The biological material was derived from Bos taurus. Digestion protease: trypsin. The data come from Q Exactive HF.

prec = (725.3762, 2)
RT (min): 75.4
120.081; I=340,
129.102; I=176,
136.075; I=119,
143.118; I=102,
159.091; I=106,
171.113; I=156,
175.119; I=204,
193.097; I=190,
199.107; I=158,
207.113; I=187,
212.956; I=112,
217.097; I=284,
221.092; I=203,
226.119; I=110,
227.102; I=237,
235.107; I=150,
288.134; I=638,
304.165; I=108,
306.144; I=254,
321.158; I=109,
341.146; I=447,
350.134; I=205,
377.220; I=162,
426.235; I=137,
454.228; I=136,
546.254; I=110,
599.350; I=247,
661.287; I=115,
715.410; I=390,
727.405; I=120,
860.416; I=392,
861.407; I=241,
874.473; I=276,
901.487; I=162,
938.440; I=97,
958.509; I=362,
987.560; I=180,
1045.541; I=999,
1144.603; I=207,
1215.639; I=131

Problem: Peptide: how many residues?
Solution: Peptide length = 13 residues.

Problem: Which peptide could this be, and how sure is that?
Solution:
1. FSAVSGWGQLLER - 99%

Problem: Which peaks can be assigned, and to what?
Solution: 120.081 = immonium F; 143.118 = AV-CO internal; 159.091 = immonium W; 171.113 = AV internal; 175.119 = y1; 207.113 = a2; 217.097 = b2-H2O; 235.107 = b2; 288.134 = b3-H2O; 304.165 = y2; 306.144 = b3; 715.410 = y6; 901.487 = y7; 958.509 = y8; 1045.541 = y9; 1144.603 = y10; 1215.639 = y11
Likely interfering peptide: GYELLFQPEVVR (2+, m/z 725.39): 221.092 = b2; 350.134 = b3; 599.350 = y5; 727.405 = y6; 874.473 = y7; 987.560 = y8